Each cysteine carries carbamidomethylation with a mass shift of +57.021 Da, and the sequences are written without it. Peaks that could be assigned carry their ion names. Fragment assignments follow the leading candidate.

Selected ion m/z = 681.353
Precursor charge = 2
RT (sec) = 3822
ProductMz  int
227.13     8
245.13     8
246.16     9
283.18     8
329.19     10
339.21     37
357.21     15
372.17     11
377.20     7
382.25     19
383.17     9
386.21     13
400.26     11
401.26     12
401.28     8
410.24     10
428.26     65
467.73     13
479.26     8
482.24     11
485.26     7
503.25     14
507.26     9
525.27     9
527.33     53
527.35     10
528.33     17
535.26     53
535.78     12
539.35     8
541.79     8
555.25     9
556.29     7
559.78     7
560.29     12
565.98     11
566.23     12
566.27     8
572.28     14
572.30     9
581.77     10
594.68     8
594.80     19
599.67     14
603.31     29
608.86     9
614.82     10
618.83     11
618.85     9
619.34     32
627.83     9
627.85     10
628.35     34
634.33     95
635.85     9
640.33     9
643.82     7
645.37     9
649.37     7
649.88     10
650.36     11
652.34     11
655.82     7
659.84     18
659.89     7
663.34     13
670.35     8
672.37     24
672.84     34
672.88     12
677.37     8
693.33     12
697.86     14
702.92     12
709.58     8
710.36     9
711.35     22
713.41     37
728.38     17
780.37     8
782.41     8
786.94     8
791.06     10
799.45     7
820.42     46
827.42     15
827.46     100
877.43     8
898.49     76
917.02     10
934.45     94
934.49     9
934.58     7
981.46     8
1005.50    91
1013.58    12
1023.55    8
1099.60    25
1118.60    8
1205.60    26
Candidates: unknown
Observed mass: 1360.691 Da

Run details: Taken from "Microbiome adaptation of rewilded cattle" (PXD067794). Organism of origin: Bos taurus. Sample details: material: feces; setting: rewilded free-ranging herd, forest and coastal foraging; extract: microbial cell protein, in-gel tryptic digest. Cleavage enzyme: trypsin. Acquired on timsTOF Pro.